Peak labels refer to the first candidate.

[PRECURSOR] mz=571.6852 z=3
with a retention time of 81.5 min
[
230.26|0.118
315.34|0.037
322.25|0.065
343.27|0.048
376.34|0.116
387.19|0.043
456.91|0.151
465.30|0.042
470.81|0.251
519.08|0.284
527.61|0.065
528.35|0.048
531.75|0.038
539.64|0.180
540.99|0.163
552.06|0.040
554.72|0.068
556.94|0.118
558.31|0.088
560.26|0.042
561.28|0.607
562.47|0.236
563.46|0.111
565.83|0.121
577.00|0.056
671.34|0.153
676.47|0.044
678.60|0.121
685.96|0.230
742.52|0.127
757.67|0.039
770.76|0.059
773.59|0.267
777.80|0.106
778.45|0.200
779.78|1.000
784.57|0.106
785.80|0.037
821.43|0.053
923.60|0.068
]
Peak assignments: y3 at 561.28, y5 at 773.59, b6 2+ at 470.81, y3 isotope at 562.47, y10 2+ at 685.96, b4 at 671.34, precursor-H2O 3+ at 565.83, y1 at 376.34, b5 at 784.57, b3 at 558.31, b6-NH3 at 923.60, b8 2+ at 577.00, b1 at 343.27, y4 at 676.47, y5 2+ at 387.19, y6 2+ at 465.30, a1 at 315.34
Top candidate: [TMT6plex]-INTLIRPDGQK[TMT6plex]
Match confidence: 0.99
Modified residues: a TMT 6/10/11-plex tag on the N-terminus and a TMT 6/10/11-plex tag on K11 | Formula: C70[13C]8H135N19[15N]2O21 | Share of listed intensity explained: 44% | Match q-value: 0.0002 | From protein: 60S ribosomal protein L25 (PAPYR_9730, A0ABQ8UET1) | Location: 98-108 | Protein's organism: Paratrimastix pyriformis | Residues whose order the peaks leave open: N2-T3, G9-Q10

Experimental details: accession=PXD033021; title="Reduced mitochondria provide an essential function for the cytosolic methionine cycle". The sample derives from Paratrimastix pyriformis. Recorded for this sample: material: cells; tmt channels: differential centrifugation subcellular fractions (LOPIT). For digestion, trypsin was used. Fragmentation: CID; instrument: Orbitrap Fusion. Expect fragment mass errors of up to 0.5 m/z.